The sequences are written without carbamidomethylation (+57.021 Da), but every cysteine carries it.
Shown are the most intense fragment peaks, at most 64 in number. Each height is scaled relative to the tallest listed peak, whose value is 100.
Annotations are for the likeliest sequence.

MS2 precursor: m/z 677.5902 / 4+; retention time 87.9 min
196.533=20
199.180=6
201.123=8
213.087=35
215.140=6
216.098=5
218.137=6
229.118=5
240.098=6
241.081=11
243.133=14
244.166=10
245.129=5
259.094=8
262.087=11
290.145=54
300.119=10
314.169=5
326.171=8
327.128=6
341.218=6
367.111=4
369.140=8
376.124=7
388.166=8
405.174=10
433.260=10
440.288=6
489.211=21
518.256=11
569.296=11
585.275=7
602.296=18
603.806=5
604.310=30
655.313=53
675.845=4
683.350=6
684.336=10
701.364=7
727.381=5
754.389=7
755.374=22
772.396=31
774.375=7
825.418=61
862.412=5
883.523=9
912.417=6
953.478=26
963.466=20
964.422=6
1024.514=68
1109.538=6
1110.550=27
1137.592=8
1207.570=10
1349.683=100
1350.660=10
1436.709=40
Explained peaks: y2 +DR at 290.145 | y3 +D at 405.174 | y4 +L at 518.256 | y5 +H at 655.313 | y7 +GL at 825.418 | y8 +Q at 953.478 | y9 +A at 1024.514 | y10 +I at 1137.592 | y10^2 at 569.296 | y12 +PD at 1349.683 | y13 +S at 1436.709 | b2 +TC at 262.087 | b3 +N at 376.124 | b4 +L at 489.211 | b5 +L at 602.296 | b6 +V at 701.364 | b7 +A at 772.396 | y14-NH3^2 at 774.375 | b5-NH3 at 585.275 | b6-H2O at 683.350 | b6-NH3 at 684.336 | b7-H2O at 754.389 | b7-NH3 at 755.374 | internal DI-CO at 201.123 | internal PD at 213.087 | internal IE-CO at 215.140 | internal QS at 216.098 | internal DI at 229.118 | internal EE-H2O at 241.081 | internal IE at 243.133 | internal EE at 259.094 | internal SPD at 300.119 | internal AIE at 314.169 | internal PDI at 326.171 | internal NLL at 341.218 | internal CNL at 388.166 | internal NLLV at 440.288
Likeliest peptide: TCNLLVAIEEQSPDIAQGLHLDDR [secure, 99%]
Modifications: only the fixed ones
Calculated monoisotopic mass: 2706.3283 Da
Precursor mass error: +1.3 ppm
Matched intensity: 77%
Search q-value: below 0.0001
Protein match: S-adenosylmethionine synthase (SMACR_04316, A0A8S8ZY57)
Species: Sordaria macrospora
Neutral mass: 2706.332 Da
Residues the ladder does not order: T1-C2, I8-Q11, P13-D14, G18-L19, D23-R24

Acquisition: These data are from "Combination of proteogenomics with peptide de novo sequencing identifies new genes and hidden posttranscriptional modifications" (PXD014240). Source organism: Sordaria macrospora. The sample: strain: R19027 (wild type); genotype: wild type; genome: PRJNA391581; material: mycelium; time: 7 days; medium: BMM liquid medium; method: trypsin digestion, pH 8. Digestion enzyme: trypsin.